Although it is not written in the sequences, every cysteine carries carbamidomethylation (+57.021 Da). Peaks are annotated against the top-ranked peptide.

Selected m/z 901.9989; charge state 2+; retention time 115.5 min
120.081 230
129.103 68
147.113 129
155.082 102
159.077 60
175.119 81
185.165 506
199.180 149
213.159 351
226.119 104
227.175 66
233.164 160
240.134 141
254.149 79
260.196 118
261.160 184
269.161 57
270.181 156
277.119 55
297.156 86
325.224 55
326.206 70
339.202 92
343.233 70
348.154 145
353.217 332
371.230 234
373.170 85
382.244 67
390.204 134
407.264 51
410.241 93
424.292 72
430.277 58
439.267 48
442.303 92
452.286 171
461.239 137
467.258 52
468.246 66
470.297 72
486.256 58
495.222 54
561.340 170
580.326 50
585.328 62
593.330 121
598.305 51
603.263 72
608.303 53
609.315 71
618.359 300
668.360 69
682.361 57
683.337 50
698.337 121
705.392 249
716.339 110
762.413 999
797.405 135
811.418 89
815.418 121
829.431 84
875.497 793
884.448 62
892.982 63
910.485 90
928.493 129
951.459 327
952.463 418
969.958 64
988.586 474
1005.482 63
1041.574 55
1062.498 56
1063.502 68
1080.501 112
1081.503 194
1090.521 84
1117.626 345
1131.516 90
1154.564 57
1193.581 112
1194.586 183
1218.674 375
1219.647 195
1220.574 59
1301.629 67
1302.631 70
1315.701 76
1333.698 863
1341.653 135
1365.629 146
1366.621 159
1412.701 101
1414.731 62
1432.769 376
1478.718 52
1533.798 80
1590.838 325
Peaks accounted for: 147.113 = y1, 260.196 = y2, 407.264 = y3, 561.340 = y5, 618.359 = y6, 705.392 = y7, 762.413 = y8, 875.497 = y9, 988.586 = y10, 1117.626 = y11, 1218.674 = y12, 1333.698 = y13, 1432.769 = y14, 1590.838 = y16, 213.159 = b2, 270.181 = b3, 371.230 = b4, 470.297 = b5, 585.328 = b6, 815.418 = b8, 928.493 = b9, 1041.574 = b10, 129.103 = y1-H2O, 1315.701 = y13-H2O, 353.217 = b4-H2O, 452.286 = b5-H2O, 668.360 = b7-H2O, 797.405 = b8-H2O, 910.485 = b9-H2O, 185.165 = a2, 343.233 = a4, 442.303 = a5, 155.082 = int GP, 159.077 = int GT, 233.164 = int FL-CO, 261.160 = int FL, 373.170 = int GTVD, 120.081 = immonium F
Top hit: VLGTVDTEIIGSGPGFLK (secure, 99%)
Mods: none
Matched intensity: 60%
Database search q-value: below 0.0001
Order not shown by the fragments: V1-L2, P14-G15
Likely co-fragmented peptide: LLGPAAGLAAESTAIFSGSTGM[+15.9949]HDLAAR, charge 3, m/z 901.13; its peaks: 175.119 = y1, 227.175 = b2, 430.277 = y4, 682.361 = y6, 1131.516 = y11, 1365.629 = y13

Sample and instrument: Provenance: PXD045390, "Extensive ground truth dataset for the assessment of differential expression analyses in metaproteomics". The proteins were cleaved with trypsin. These are HCD spectra acquired on Orbitrap Exploris 480.